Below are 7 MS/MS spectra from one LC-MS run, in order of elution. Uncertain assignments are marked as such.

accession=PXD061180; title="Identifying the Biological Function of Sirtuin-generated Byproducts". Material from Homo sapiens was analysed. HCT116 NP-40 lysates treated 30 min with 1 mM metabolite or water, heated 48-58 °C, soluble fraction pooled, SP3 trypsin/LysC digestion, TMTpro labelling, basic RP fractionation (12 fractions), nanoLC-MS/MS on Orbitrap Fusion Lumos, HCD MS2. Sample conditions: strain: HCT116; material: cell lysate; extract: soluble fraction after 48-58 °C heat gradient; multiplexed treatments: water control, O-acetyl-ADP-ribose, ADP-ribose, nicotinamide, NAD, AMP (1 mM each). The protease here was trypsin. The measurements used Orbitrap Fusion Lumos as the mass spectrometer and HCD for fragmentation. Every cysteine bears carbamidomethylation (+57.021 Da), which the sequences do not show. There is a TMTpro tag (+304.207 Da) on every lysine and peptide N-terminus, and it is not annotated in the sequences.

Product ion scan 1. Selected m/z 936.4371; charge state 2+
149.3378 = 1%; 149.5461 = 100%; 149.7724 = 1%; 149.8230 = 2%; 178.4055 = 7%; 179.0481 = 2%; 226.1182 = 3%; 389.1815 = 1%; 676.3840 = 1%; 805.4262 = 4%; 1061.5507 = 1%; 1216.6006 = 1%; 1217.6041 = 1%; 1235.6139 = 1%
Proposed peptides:
1) LEEEPSASSPQYAC	0.60
2) something unlisted	0.40
Assigned peaks:
179.0481	y1
676.3840	b3
805.4262	b4
1216.6006	b9-H2O
1217.6041	b9-H2O isotope

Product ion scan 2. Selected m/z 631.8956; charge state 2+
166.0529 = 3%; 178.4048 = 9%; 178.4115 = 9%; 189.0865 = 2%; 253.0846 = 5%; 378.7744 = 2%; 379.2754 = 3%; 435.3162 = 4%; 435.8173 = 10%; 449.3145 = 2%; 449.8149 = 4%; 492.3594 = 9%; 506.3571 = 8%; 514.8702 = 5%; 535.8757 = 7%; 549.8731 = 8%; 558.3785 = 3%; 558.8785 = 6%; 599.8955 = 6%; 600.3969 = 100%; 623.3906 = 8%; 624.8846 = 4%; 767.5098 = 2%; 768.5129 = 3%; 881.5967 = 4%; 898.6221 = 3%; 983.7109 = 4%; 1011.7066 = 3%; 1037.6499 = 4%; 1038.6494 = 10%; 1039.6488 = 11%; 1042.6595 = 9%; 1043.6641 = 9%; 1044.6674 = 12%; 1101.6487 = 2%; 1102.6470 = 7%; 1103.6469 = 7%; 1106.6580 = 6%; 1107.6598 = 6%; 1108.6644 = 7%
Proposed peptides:
1) LRPIIISM[+15.9949]	0.50
2) something unlisted	0.50
Assigned peaks:
166.0529	y1
253.0846	y2
449.3145	b5++
189.0865	y2-CH4SO
767.5098	b4-NH3
599.8955	parent-CH4SO++
623.3906	parent-NH3++

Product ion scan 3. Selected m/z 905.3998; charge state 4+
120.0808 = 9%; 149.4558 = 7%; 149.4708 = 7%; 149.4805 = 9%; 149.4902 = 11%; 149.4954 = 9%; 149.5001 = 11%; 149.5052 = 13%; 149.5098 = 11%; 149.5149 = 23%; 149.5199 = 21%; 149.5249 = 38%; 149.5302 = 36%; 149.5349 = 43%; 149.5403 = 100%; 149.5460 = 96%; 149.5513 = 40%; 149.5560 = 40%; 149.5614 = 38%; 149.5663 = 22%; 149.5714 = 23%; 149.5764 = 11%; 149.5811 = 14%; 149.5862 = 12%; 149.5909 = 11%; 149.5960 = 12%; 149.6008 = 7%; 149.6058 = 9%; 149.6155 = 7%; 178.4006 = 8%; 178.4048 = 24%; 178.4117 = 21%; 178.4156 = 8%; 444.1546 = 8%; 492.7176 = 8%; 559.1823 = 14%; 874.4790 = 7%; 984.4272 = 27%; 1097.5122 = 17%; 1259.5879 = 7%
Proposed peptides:
1) SM[+15.9949]SEDGGLQESNPCADDFVSASTADVSHTNLG	0.60
2) something unlisted	0.40
Assigned peaks:
1259.5879	y13
984.4272	b7
1097.5122	b8
120.0808	F immonium

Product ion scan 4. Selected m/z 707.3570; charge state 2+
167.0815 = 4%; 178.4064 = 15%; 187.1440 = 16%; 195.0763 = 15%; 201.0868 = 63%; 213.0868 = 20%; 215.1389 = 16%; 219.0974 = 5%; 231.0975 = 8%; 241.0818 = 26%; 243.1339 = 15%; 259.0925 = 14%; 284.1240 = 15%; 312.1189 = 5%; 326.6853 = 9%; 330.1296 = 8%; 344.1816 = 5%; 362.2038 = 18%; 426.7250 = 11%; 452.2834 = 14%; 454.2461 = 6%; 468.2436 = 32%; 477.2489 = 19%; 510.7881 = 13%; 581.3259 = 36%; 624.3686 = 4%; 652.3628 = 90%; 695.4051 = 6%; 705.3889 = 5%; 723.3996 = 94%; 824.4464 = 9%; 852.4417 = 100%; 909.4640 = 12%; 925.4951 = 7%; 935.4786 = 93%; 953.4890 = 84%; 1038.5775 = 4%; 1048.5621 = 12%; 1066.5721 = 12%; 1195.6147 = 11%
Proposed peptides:
1) FEAAETLEEA	0.99
PTMs: only the fixed ones; Share of listed intensity explained: 82%; Bonds covered: 8 of 9; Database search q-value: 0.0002; Termini: one end was not made by the enzyme; Order not shown by the fragments: E9-A10
Assigned peaks:
219.0974	y2
452.2834	b1
581.3259	b2
652.3628	b3
723.3996	b4
852.4417	b5
953.4890	b6
1066.5721	b7
1195.6147	b8
201.0868	y2-H2O
330.1296	y3-H2O
705.3889	b4-H2O
935.4786	b6-H2O
1048.5621	b7-H2O
624.3686	a3
695.4051	a4
824.4464	a5
925.4951	a6
1038.5775	a7
187.1440	TL-CO internal
213.0868	ET-H2O internal
215.1389	TL internal
231.0975	ET internal
241.0818	EE-H2O internal
243.1339	LE internal
259.0925	EE internal
344.1816	ETL internal

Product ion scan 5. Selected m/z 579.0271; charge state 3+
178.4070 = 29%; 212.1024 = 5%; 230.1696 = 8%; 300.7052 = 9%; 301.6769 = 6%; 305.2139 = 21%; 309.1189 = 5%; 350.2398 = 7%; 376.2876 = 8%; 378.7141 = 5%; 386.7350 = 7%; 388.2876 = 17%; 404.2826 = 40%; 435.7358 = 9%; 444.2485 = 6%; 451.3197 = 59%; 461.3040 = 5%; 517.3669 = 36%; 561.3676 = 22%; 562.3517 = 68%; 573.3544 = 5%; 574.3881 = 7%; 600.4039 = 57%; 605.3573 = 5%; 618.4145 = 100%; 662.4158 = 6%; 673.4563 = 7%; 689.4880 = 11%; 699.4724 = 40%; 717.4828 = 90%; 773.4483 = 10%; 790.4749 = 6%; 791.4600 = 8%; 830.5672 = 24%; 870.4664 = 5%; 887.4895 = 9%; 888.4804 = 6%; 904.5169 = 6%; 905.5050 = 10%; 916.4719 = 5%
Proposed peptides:
1) VLTVIN[-17.0265]QTQK	0.60
2) VLTVINQ[-17.0265]TQK	0.15
3) something unlisted	0.25
The site of the modification is ambiguous.
Assigned peaks under the best match:
451.3197	y1
905.5050	y5
404.2826	b1
517.3669	b2
618.4145	b3
717.4828	b4
830.5672	b5
561.3676	y2-H2O
562.3517	y2-NH3
662.4158	y3-H2O
790.4749	y4-H2O
791.4600	y4-NH3
887.4895	y5-H2O
888.4804	y5-NH3
444.2485	y5-H2O++
600.4039	b3-H2O
699.4724	b4-H2O
376.2876	a1
689.4880	a4
573.3544	parent-NH3+++
305.2139	intact tag

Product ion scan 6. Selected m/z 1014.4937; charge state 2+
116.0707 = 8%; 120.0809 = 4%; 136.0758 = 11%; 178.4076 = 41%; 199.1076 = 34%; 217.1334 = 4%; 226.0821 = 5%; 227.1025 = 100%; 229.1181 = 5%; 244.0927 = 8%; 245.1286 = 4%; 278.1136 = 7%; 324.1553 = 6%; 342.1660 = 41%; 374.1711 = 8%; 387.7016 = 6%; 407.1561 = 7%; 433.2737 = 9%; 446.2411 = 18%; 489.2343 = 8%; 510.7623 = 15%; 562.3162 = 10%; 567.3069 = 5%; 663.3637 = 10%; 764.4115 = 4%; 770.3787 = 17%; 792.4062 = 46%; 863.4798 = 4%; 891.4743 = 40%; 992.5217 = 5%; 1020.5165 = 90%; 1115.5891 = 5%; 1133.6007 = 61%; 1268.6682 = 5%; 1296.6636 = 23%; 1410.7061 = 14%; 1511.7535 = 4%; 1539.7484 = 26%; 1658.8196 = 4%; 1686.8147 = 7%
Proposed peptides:
1) QETEVELYNEFPEP	0.99
PTMs: only the fixed ones; Share of listed intensity explained: 81%; Bonds covered: 12 of 13; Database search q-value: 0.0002; Termini: one end was not made by the enzyme; Order not shown by the fragments: P12-E13
Assigned peaks:
116.0707	y1
342.1660	y3
489.2343	y4
433.2737	b1
562.3162	b2
663.3637	b3
792.4062	b4
891.4743	b5
1020.5165	b6
1133.6007	b7
1296.6636	b8
1410.7061	b9
1539.7484	b10
1686.8147	b11
227.1025	y2-H2O
324.1553	y3-H2O
1115.5891	b7-H2O
764.4115	a4
863.4798	a5
992.5217	a6
1268.6682	a8
1511.7535	a10
1658.8196	a11
217.1334	FP-CO internal
226.0821	NE-H2O internal
229.1181	EV internal
244.0927	NE internal
245.1286	FP internal
278.1136	YN internal
374.1711	EFP internal
407.1561	YNE internal
120.0809	F immonium
136.0758	Y immonium

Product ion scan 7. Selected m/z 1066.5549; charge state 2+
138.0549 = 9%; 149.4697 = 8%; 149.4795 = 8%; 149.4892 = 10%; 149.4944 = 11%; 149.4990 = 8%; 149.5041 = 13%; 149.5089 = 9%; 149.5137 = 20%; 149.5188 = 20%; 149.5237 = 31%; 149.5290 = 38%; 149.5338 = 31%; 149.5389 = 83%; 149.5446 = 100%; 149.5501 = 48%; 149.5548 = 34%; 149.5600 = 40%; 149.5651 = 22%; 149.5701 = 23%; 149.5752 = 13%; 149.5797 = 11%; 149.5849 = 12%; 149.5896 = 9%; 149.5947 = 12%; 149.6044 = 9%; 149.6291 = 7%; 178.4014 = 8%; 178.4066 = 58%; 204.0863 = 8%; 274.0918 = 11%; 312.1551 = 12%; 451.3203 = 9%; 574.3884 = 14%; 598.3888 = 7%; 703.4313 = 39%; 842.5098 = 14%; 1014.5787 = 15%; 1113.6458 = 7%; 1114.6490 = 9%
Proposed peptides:
1) GLVEPVDVVDNADGTQTV	0.60
2) something unlisted	0.40
Assigned peaks:
574.3884	b3
703.4313	b4
1014.5787	b7
1113.6458	b8
1114.6490	b8 isotope